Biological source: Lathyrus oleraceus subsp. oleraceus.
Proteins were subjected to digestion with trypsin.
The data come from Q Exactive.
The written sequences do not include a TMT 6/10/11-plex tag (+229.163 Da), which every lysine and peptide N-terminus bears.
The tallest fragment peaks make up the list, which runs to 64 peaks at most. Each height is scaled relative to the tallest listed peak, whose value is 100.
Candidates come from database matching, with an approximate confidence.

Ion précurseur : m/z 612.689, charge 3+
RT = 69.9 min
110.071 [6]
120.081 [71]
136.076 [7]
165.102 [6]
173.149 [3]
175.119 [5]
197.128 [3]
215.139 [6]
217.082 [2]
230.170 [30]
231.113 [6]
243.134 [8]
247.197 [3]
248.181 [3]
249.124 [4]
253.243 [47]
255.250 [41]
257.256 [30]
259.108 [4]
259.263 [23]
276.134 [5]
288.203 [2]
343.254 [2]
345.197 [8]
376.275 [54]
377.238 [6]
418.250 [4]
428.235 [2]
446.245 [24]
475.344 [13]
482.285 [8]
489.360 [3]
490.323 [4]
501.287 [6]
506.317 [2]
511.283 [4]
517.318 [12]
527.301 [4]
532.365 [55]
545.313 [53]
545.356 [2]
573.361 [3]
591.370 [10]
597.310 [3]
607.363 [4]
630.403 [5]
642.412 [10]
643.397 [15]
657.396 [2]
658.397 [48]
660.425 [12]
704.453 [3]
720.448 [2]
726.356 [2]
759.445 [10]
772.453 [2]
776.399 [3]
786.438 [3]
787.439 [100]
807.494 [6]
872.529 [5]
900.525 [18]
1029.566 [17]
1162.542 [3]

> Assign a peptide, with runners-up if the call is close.
1. DTVLELEFQGVK - 99%

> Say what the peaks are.
120.081 immonium F; 215.139 internal LE-CO; 230.170 cleaved tag; 243.134 internal LE; 276.134 internal FQ; 345.197 b_1; 376.275 y_1; 418.250 a_2; 428.235 b_2-H2O; 446.245 b_2; 475.344 y_2; 517.318 a_3; 527.301 b_3-H2O; 532.365 y_3; 545.313 b_3; 630.403 a_4; 642.412 y_4-H2O; 643.397 y_4-NH3; 658.397 b_4; 660.425 y_4; 759.445 a_5; 787.439 b_5; 807.494 y_5; 872.529 a_6; 900.525 b_6; 1029.566 b_7

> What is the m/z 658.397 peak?
m/z 658.397 is due to b_4, that is, the first 4 residues (DTVL), charge 1+.

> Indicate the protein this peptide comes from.
V-type proton ATPase catalytic subunit A (KIW84_076861, A0A9D4VYX9, Pisum sativum), residues 191 to 202.

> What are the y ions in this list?
y1, y2, y3, y4 and y5.

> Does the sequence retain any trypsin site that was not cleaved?
The peptide contains none.